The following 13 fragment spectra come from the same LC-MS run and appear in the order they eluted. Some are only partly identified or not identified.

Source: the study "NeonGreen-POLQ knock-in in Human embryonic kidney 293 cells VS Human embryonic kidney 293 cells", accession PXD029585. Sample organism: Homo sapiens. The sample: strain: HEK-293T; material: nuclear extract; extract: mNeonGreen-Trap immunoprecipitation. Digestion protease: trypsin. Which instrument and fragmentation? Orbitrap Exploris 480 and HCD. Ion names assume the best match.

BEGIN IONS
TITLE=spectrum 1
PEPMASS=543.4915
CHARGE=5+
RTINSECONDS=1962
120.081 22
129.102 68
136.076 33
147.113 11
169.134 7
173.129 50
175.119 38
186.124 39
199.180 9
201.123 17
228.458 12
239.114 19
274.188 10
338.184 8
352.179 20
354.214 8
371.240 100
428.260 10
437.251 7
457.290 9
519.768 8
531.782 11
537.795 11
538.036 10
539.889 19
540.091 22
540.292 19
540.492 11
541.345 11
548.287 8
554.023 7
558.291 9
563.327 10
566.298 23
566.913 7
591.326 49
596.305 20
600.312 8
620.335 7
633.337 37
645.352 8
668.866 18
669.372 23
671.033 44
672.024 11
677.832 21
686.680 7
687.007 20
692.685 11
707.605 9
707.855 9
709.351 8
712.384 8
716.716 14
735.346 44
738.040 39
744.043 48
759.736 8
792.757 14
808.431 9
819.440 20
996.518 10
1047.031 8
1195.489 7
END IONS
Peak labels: no assignments
Likeliest peptide: unknown

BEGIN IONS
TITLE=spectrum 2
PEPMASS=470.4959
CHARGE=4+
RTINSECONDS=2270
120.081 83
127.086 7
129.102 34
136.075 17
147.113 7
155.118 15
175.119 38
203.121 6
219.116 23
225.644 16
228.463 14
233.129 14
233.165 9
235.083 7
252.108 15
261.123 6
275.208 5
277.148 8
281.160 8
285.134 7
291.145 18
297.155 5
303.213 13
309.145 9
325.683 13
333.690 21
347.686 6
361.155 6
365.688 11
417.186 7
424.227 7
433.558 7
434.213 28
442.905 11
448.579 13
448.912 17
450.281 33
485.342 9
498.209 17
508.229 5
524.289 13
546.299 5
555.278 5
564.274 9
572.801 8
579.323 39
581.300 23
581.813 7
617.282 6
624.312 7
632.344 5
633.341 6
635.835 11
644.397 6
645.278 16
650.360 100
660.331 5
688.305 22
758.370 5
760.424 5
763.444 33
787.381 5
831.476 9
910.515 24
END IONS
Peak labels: 147.113 y1 | 275.208 y2 | 485.342 y4 | 831.476 y8 | 546.299 y10++ | 688.305 b6 | 787.381 b7 | 129.102 y1-H2O | 624.312 b6-CH4SO | 136.075 Y immonium
Likeliest peptide: RPM[Oxidation]ASEVPYASGMPIKK at M+1 (confidence 80%)

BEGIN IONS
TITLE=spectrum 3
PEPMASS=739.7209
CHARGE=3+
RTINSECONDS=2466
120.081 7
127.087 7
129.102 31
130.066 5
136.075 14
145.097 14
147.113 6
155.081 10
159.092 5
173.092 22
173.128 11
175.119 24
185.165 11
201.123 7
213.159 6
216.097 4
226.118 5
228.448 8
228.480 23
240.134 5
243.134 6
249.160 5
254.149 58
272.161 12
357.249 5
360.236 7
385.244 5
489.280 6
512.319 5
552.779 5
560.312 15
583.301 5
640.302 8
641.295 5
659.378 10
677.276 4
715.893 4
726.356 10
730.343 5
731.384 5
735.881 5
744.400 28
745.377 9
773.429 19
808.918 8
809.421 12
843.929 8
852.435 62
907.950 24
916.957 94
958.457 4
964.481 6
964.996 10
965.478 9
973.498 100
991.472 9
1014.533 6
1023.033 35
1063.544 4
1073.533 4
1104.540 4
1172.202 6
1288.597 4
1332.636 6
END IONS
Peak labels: 147.113 y1 | 560.312 y5 | 659.378 y6 | 773.429 y7 | 715.893 y13++ | 744.400 y14++ | 808.918 y15++ | 852.435 y16++ | 916.957 y17++ | 973.498 y18++ | 1023.033 y19++ | 1073.533 y20++ | 173.092 b2 | 272.161 b3 | 385.244 b4 | 129.102 y1-H2O | 735.881 y14-NH3++ | 843.929 y16-NH3++ | 907.950 y17-H2O++ | 964.481 y18-H2O++ | 964.996 y18-NH3++ | 1014.533 y19-NH3++ | 155.081 b2-H2O | 254.149 b3-H2O | 583.301 b6-H2O | 145.097 a2 | 357.249 a4 | 173.128 int TV-CO | 185.165 int VL-CO | 201.123 int TV | 213.159 int VL | 243.134 int LE | 809.421 y15++ isotope
Likeliest peptide: ATVLESEGTRESAINVAEGK[Formyl]K (confidence 65%)

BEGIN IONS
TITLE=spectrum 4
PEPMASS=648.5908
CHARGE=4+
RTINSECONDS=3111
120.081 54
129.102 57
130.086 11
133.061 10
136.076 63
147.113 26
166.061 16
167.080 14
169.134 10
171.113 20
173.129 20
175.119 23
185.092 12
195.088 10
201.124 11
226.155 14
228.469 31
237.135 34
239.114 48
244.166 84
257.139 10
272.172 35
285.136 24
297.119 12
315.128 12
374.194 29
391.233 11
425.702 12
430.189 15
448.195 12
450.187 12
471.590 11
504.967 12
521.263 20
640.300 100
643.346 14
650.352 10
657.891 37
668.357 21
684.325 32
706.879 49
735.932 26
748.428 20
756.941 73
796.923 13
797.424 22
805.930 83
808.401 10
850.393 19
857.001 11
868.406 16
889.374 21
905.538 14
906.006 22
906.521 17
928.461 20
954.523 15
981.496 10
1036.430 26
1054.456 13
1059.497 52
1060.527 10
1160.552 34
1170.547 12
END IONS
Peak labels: 175.119 y1 | 272.172 y2 | 706.879 y12++ | 471.590 y12+++ | 805.930 y14++ | 954.523 y17++ | 237.135 b2 | 374.194 b3 | 521.263 b4 | 684.325 b5 | 868.406 b7 | 981.496 b8 | 657.891 y12-H3PO4++ | 756.941 y14-H3PO4++ | 796.923 y14-H2O++ | 797.424 y14-NH3++ | 857.001 y16-H3PO4++ | 850.393 b7-H2O | 425.702 b7-H2O++ | 167.080 int PS-H2O | 173.129 int SL-CO | 185.092 int PS | 201.124 int SL | 257.139 int HF-CO | 285.136 int HF | 448.195 int HFY | 120.081 F immonium | 136.076 Y immonium
Likeliest peptide: VHHFYPSLPTPLLRPSGRPS[Phospho]PR (confidence 65%) or VHHFYPSLPTPLLRPS[Phospho]GRPSPR (confidence 20%)
The fragments leave the site open.

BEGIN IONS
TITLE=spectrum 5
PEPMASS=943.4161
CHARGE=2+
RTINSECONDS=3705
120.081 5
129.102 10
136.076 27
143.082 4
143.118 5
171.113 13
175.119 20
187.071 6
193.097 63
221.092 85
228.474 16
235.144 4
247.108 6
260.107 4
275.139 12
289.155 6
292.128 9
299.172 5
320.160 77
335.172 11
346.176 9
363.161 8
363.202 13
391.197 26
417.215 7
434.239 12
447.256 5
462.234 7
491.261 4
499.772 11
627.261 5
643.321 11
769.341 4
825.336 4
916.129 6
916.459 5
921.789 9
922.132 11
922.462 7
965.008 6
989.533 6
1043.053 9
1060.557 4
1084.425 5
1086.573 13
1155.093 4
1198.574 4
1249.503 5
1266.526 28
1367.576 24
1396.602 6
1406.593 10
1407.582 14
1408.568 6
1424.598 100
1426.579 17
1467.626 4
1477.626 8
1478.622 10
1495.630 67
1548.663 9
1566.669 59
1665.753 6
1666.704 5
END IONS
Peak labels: 175.119 y1 | 1266.526 y11 | 1367.576 y12 | 1424.598 y13 | 1495.630 y14 | 1566.669 y15 | 221.092 b2 | 320.160 b3 | 391.197 b4 | 462.234 b5 | 1249.503 y11-NH3 | 1406.593 y13-H2O | 1477.626 y14-H2O | 1548.663 y15-H2O | 193.097 a2 | 363.202 a4 | 434.239 a5 | 143.082 int AA | 143.118 int VA-CO | 171.113 int VA | 187.071 int GE | 299.172 int VAAG | 136.076 Y immonium | 1478.622 y14-H2O isotope
Likeliest peptide: GYVAAGTCLM[Oxidation]QGEEVT[Dehydrated]CR (confidence 15%) or GYVAAGTCLM[Oxidation]QGE[Dehydrated]EVTCR (confidence 10%) or GYVAAGTCLM[Oxidation]QGEE[Dehydrated]VTCR (confidence 10%)
The fragments leave the site open.

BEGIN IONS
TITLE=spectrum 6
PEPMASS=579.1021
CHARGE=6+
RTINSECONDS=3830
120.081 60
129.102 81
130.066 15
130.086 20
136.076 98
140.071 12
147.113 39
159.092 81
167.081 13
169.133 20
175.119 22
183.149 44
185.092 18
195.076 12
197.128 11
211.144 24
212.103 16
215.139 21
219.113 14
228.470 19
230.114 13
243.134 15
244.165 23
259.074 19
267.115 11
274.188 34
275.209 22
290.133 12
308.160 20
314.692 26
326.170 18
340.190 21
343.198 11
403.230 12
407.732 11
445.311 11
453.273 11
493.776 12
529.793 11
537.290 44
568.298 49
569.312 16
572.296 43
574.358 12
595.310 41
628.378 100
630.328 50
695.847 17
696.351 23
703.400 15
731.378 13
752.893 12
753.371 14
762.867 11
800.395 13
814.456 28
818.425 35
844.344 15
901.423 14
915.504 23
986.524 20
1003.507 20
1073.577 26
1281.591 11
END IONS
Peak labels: 147.113 y1 | 275.209 y2 | 529.793 y9++ | 595.310 y10++ | 129.102 y1-H2O | 130.086 y1-NH3 | 259.074 b2-H2O | 326.170 b3-CH4SO | 120.081 F immonium | 136.076 Y immonium
Likeliest peptide: EM[Oxidation]IDPDKFCSLCHATFN[Deamidated]DPVMAQQHYVGKK (confidence 35%) or EM[Oxidation]IDPDKFCSLCHATFNDPVMAQQHYVGKK at M+1 (confidence 20%)
Deamidation and a 13C precursor both add about 1 Da.

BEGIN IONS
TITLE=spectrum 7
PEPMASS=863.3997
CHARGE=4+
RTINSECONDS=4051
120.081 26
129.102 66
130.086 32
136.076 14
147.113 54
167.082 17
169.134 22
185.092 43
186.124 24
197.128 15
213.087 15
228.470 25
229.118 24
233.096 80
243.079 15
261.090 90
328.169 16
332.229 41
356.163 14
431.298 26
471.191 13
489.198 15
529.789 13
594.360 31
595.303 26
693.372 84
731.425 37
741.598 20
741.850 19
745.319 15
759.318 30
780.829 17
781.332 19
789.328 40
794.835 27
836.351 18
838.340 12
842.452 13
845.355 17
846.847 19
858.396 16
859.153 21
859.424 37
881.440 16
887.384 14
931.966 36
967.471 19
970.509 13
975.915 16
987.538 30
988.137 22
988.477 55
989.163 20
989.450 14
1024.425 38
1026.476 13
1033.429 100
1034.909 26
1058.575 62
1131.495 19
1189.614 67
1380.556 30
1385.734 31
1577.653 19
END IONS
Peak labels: 147.113 y1 | 332.229 y3 | 431.298 y4 | 594.360 y5 | 731.425 y6 | 987.538 y8 | 1058.575 y9 | 529.789 y9++ | 1189.614 y10 | 1385.734 y12 | 693.372 y12++ | 881.440 y15++ | 931.966 y16++ | 988.137 y26+++ | 1026.476 y27+++ | 261.090 b2 | 489.198 b4 | 1380.556 b12 | 759.318 b13++ | 794.835 b14++ | 975.915 b17++ | 1033.429 b18++ | 1131.495 b20++ | 129.102 y1-H2O | 130.086 y1-NH3 | 842.452 y7-NH3 | 970.509 y8-NH3 | 243.079 b2-H2O | 356.163 b3-H2O | 471.191 b4-H2O | 836.351 b15-H2O++ | 1024.425 b18-H2O++ | 233.096 a2 | 859.153 prec-NH3++++ | 169.134 int PV-CO | 185.092 int DP-CO | 186.124 int GK | 197.128 int PV | 213.087 int DP | 229.118 int ID | 328.169 int PVM | 120.081 F immonium | 136.076 Y immonium | 988.477 y26+++ isotope
Likeliest peptide: EMIDP[Oxidation]DKFCS[Dehydrated]LCHATFNDPVMAQQHYVGKK (confidence 75%) or EMIDPDKFCS[Dehydrated]LCH[Oxidation]ATFNDPVMAQQHYVGKK (confidence 10%)
The fragments leave the site open.

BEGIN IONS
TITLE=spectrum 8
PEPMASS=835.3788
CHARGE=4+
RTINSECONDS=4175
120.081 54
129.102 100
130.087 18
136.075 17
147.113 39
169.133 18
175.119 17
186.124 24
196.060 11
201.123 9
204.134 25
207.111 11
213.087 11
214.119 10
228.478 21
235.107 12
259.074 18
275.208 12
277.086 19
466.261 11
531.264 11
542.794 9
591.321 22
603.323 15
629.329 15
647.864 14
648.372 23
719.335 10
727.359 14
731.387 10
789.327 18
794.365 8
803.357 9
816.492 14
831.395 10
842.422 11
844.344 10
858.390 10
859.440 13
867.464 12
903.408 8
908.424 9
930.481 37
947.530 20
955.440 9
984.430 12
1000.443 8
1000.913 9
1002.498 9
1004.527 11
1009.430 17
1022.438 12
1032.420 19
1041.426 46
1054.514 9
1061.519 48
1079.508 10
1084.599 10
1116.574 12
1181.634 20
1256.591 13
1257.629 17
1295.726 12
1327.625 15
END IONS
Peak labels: 147.113 y1 | 204.134 y2 | 466.261 y4 | 603.323 y5 | 731.387 y6 | 859.440 y7 | 930.481 y8 | 1061.519 y9 | 531.264 y9++ | 1257.629 y11 | 629.329 y11++ | 1041.426 b18++ | 129.102 y1-H2O | 130.087 y1-NH3 | 186.124 y2-H2O | 842.422 y7-NH3 | 1032.420 b18-H2O++ | 120.081 F immonium | 136.075 Y immonium
Likeliest peptide: EMIDPDK[Methyl]FCSLCHATFNDPVMAQQHYVGK (confidence 15%) or E[Methyl]MIDPDKFCSLCHATFNDPVMAQQHYVGK (confidence 10%)
The fragments leave the site open.

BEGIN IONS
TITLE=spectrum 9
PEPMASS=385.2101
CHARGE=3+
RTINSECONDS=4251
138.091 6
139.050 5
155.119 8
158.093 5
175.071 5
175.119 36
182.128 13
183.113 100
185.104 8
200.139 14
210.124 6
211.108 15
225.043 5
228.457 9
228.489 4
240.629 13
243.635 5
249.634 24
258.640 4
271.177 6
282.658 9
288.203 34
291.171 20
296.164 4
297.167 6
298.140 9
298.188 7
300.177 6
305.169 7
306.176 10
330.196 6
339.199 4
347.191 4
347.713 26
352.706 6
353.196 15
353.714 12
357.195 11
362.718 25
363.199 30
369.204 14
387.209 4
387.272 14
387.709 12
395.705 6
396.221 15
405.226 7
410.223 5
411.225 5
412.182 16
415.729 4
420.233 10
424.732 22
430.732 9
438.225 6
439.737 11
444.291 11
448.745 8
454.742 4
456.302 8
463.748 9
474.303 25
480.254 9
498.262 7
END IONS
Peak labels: no assignments
Likeliest peptide: unidentified

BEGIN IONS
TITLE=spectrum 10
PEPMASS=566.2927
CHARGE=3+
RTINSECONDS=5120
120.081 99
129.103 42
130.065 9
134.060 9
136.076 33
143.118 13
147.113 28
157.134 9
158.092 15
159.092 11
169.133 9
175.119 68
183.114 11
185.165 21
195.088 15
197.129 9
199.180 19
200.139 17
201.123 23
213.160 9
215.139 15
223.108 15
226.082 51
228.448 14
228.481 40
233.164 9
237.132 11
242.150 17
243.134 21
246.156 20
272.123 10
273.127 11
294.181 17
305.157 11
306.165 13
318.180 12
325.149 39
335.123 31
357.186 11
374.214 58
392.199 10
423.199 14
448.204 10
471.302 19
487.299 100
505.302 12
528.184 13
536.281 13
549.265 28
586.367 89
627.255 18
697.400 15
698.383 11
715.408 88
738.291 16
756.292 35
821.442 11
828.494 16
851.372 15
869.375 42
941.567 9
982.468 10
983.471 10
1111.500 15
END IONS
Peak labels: 175.119 y1 | 246.156 y2 | 374.214 y3 | 487.299 y4 | 586.367 y5 | 715.408 y6 | 828.494 y7 | 941.567 y8 | 528.184 b4 | 627.255 b5 | 756.292 b6 | 869.375 b7 | 982.468 b8 | 1111.500 b9 | 158.092 y1-NH3 | 357.186 y3-NH3 | 697.400 y6-H2O | 698.383 y6-NH3 | 738.291 b6-H2O | 851.372 b7-H2O | 185.165 int VL-CO | 195.088 int GH | 213.160 int VL | 215.139 int EL-CO | 242.150 int LQ | 243.134 int EL | 423.199 int GHVE | 159.092 W immonium | 983.471 b8 isotope
Likeliest peptide: DW[Dioxidation]GHVELLEVLQAR (confidence 80%)

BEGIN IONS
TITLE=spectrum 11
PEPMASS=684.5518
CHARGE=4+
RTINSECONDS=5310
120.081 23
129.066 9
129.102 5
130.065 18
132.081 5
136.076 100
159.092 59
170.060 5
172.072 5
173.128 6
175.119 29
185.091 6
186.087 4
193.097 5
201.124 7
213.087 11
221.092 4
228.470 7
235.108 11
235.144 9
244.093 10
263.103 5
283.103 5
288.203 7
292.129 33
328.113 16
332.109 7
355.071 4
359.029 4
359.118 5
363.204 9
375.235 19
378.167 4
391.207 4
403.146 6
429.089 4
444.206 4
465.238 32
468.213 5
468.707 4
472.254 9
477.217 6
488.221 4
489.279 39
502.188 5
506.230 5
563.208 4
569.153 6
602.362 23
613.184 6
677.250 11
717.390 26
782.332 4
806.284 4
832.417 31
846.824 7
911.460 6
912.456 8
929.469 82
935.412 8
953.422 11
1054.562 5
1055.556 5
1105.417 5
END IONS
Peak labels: 175.119 y1 | 288.203 y2 | 375.235 y3 | 489.279 y4 | 602.362 y5 | 717.390 y6 | 832.417 y7 | 929.469 y8 | 465.238 y8++ | 129.066 b2 | 292.129 b3 | 677.250 b6 | 1105.417 b10 | 472.254 y4-NH3 | 911.460 y8-H2O | 172.072 int NG | 173.128 int SI-CO | 185.091 int PD-CO | 186.087 int GQ | 193.097 int GY-CO | 201.124 int SI | 213.087 int PD | 221.092 int GY | 244.093 int EN | 328.113 int PDD | 332.109 int TDD | 403.146 int ATDD | 120.081 F immonium | 136.076 Y immonium | 159.092 W immonium
Likeliest peptide: AGYVDFENGQWATDDIPDDLNSIR plus an aluminium ion in place of three protons (+23.958 Da), site not determined (confidence 90%)

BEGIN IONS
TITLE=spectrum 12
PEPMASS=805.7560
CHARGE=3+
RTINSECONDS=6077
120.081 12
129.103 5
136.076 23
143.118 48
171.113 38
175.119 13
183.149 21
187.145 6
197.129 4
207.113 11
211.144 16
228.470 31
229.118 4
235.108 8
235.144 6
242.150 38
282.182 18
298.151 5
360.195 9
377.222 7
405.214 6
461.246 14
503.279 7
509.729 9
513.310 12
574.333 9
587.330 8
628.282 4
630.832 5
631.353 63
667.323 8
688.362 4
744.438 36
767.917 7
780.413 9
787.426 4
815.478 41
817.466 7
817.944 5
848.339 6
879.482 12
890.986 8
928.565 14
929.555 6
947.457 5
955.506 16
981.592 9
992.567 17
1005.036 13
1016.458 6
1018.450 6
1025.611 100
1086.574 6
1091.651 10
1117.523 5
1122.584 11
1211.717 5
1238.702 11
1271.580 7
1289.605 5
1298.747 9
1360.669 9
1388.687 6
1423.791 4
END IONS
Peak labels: 175.119 y1 | 360.195 y3 | 461.246 y4 | 574.333 y5 | 631.353 y6 | 744.438 y7 | 815.478 y8 | 928.565 y9 | 1025.611 y10 | 513.310 y10++ | 1211.717 y12 | 1298.747 y13 | 171.113 b2 | 242.150 b3 | 405.214 b4 | 1018.450 b9 | 1117.523 b10 | 143.118 a2 | 377.222 a4 | 183.149 int PL-CO | 197.129 int VP | 207.113 int AY-CO | 211.144 int PL | 235.108 int AY | 282.182 int PLA | 120.081 F immonium | 136.076 Y immonium
Likeliest peptide: GIAYVEFVDVSSVPLAIGLTGQR plus an aluminium ion in place of three protons (+23.958 Da), site not determined (confidence 90%)

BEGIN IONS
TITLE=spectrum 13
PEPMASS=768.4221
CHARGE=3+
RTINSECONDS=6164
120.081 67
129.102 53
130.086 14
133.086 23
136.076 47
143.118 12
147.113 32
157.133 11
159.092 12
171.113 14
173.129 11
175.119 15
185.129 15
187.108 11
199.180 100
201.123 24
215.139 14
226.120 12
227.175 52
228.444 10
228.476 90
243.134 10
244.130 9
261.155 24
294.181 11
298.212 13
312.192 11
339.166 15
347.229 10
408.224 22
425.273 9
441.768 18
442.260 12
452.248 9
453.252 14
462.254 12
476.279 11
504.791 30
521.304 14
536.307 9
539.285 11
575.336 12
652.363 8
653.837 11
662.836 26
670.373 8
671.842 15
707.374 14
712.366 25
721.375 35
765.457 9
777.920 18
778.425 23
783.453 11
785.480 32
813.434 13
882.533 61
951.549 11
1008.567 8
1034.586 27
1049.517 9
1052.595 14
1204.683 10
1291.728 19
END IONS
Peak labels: 147.113 y1 | 347.229 y3 | 462.254 y4 | 575.336 y5 | 785.480 y7 | 882.533 y8 | 441.768 y8++ | 1049.517 y9 | 227.175 b2 | 298.212 b3 | 670.373 b7 | 783.453 b8 | 129.102 y1-H2O | 130.086 y1-NH3 | 951.549 y9-H3PO4 | 476.279 y9-H3PO4++ | 1052.595 y10-H3PO4 | 652.363 b7-H2O | 765.457 b8-H2O | 199.180 a2 | 294.181 int PTL-H2O | 312.192 int PTL | 425.273 int PTLI | 536.307 int PPLLD
Likeliest peptide: LIASSPTLISGITS[Phospho]PPLLDSIK (confidence 99%)